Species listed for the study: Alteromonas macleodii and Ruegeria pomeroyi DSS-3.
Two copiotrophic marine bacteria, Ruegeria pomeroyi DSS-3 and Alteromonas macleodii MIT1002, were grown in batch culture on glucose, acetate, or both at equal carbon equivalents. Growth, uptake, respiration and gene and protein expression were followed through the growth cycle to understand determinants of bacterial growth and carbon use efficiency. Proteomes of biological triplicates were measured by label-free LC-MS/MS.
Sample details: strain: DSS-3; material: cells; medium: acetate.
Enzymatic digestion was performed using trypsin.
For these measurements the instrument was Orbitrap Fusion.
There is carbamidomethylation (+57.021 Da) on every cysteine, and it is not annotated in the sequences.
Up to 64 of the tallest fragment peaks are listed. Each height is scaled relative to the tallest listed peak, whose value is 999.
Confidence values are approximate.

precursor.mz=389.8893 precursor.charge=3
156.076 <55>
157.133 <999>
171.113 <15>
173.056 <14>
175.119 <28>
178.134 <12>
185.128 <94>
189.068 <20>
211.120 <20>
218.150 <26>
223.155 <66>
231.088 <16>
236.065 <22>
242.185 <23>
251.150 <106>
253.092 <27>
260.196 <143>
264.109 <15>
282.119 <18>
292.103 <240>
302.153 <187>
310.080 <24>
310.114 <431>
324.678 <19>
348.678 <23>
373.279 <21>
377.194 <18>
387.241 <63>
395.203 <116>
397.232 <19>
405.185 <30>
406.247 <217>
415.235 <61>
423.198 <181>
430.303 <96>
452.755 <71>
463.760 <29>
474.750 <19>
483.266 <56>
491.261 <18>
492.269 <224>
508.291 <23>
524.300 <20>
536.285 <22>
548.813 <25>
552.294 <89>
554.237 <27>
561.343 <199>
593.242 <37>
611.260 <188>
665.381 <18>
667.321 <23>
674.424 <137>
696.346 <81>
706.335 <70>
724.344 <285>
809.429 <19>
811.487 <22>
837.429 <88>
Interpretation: AIGDHLMGLIK
Match confidence: 99%
Monoisotopic mass: 1166.6482 Da
Precursor error: -1.8 ppm
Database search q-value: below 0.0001
Organism: Ruegeria pomeroyi
Precursor neutral mass: 1166.646 Da
Matched peaks:
157.133,a2
171.113,internal IG
173.056,internal GD
185.128,b2
189.068,internal MG
223.155,internal HL-CO
242.185,y2-H2O
251.150,internal HL
253.092,internal DH
260.196,y2
302.153,internal LMG
310.114,internal GDH
373.279,y3
406.247,y7^2+
415.235,internal LMGL
423.198,internal IGDH
430.303,y4
463.760,y8^2+
483.266,y9-H2O^2+
492.269,y9^2+
548.813,y10^2+
561.343,y5
674.424,y6
811.487,y7